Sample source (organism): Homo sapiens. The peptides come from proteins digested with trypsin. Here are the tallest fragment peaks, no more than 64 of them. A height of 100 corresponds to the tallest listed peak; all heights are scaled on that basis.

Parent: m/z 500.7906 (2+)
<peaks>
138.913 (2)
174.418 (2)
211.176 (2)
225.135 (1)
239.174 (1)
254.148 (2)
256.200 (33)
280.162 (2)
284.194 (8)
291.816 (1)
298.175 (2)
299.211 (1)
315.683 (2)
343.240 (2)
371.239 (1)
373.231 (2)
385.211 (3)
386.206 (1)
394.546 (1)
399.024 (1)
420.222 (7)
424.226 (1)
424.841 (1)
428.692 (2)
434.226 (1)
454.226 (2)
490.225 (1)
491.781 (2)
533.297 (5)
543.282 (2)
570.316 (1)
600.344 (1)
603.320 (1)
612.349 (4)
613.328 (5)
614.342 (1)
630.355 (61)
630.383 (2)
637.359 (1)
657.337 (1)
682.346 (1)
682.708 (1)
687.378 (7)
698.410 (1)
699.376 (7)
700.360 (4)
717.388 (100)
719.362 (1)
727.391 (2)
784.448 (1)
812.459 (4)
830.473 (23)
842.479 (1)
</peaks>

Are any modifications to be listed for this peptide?
Yes, carbamidomethylation on the N-terminus.

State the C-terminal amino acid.
The residue is arginine (R).

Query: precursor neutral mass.
That works out to 999.567 Da: (m/z − 1.00728) × 2.

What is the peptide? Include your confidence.
(+57.02)-LLSPLSSAR
How sure: 85%

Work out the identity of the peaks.
420.222  y4
533.297  y5 +L
630.355  y6 +P
315.683  y6(2+)
717.388  y7 +S
830.473  y8 +L
284.194  b2 +(+57.02)-LL
612.349  y6-18
613.328  y6-17
699.376  y7-18
700.360  y7-17
812.459  y8-18
256.200  a2
343.240  a3
491.781  prec-18(2+)
298.175  int. LSP
385.211  int. SPLS

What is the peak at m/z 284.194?
It is b2 at m/z 284.194: the first 2 residues (LL), charge 1+.

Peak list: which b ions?
b2.

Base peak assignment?
The peak at m/z 717.388 belongs to y7, i.e. the last 7 residues (SPLSSAR), charge 1+.

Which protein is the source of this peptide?
Isoform 2 of Ribonucleoprotein PTB-binding 1 (RAVER1, Q8IY67-2), residues 565 to 573.